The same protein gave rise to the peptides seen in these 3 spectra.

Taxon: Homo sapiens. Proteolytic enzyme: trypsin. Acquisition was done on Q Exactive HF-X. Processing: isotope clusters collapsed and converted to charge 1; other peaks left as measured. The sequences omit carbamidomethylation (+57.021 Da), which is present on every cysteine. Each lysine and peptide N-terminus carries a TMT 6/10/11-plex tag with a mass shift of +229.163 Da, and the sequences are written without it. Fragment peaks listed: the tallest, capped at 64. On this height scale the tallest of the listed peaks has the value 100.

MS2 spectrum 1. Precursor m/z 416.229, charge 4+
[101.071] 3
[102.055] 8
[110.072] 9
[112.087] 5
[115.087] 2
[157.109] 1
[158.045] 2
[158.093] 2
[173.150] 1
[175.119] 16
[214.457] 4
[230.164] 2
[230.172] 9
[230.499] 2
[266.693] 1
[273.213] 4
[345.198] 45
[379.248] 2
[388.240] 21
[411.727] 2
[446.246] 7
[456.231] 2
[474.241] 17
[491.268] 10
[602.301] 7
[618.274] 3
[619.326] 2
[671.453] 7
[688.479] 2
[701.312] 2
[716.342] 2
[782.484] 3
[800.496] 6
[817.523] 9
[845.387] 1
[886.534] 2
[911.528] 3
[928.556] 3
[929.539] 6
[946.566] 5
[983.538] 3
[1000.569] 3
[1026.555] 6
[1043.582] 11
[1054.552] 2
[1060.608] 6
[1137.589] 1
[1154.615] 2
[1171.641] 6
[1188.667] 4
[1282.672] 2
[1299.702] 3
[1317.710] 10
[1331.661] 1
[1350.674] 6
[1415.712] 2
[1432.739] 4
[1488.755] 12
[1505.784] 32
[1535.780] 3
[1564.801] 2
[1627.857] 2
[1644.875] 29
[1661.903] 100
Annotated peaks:
175.119  y1 +R
688.479  y3 +KR
230.164  y3³⁺
817.523  y4 +E
946.566  y5 +E
1060.608  y6 +N
1188.667  y7 +Q
1317.710  y8 +E
345.198  b1 +D
474.241  b2 +E
602.301  b3 +Q
716.342  b4 +N
845.387  b5 +E
157.109  y1-H2O
158.093  y1-NH3
671.453  y3-NH3
800.496  y4-NH3
928.556  y5-H2O
929.539  y5-NH3
1043.582  y6-NH3
1171.641  y7-NH3
1299.702  y8-H2O
456.231  b2-H2O
446.246  a2
411.727  prec-H2O⁴⁺
1661.903  prec
101.071  imm(Q)
102.055  imm(E)
112.087  imm(R-NH3)
230.172  tag ion
Call: DEQNEEKRR (prob. 99%)

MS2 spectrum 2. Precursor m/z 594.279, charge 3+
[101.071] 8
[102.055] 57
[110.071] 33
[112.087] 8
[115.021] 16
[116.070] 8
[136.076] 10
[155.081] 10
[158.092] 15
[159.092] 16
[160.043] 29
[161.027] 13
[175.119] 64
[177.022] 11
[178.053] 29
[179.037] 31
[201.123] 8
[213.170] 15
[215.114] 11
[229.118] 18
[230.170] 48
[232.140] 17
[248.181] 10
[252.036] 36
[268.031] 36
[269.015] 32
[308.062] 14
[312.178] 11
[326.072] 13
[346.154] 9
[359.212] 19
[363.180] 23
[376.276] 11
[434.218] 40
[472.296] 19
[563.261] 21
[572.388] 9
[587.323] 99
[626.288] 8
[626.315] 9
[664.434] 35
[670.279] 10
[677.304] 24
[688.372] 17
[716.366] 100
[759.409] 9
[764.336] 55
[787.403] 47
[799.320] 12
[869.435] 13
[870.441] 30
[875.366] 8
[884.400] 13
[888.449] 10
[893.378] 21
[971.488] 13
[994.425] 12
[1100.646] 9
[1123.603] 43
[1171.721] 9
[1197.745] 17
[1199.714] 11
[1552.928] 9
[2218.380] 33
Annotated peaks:
175.119  y1 +R
232.140  y2 +G
363.180  y3 +M
434.218  y4 +A
563.261  y5 +E
677.304  y6 +N
764.336  y7 +S
893.378  y8 +E
994.425  y9 +T
359.212  b1 +E
472.296  b2 +L
587.323  b3 +D
716.366  b4 +E
787.403  b5 +A
888.449  b6 +T
158.092  y1-NH3
215.114  y2-NH3
346.154  y3-NH3
875.366  y8-H2O
870.441  b6-H2O
688.372  a4
759.409  a5
201.123  int. LD-CO
229.118  int. LD
102.055  imm(E)
112.087  imm(R-NH3)
230.170  tag ion
Call: ELDEATESNEAMGR (prob. 99%)

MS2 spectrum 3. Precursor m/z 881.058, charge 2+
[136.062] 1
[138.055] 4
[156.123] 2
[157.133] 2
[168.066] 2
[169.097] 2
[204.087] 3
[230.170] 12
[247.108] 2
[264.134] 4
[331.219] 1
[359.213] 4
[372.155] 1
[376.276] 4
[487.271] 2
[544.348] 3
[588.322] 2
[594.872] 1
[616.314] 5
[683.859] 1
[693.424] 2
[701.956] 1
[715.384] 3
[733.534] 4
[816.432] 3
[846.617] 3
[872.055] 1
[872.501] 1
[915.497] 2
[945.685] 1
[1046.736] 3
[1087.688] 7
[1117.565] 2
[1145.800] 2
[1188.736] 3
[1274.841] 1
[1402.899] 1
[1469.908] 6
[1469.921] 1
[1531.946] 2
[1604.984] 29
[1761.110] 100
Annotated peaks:
376.276  y1 +K
733.534  y2 +K
846.617  y3 +L
945.685  y4 +V
1046.736  y5 +T
1145.800  y6 +V
1274.841  y7 +E
1402.899  y8 +Q
701.956  y8²⁺
359.213  b1 +E
487.271  b2 +Q
616.314  b3 +E
715.384  b4 +V
816.432  b5 +T
915.497  b6 +V
693.424  b8²⁺ +LK
331.219  a1
588.322  a3
872.055  prec-H2O²⁺
1761.110  prec
230.170  tag ion
Call: EQEVTVLKK (prob. 99%)

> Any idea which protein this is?
Myosin-11 (MYH11, P35749).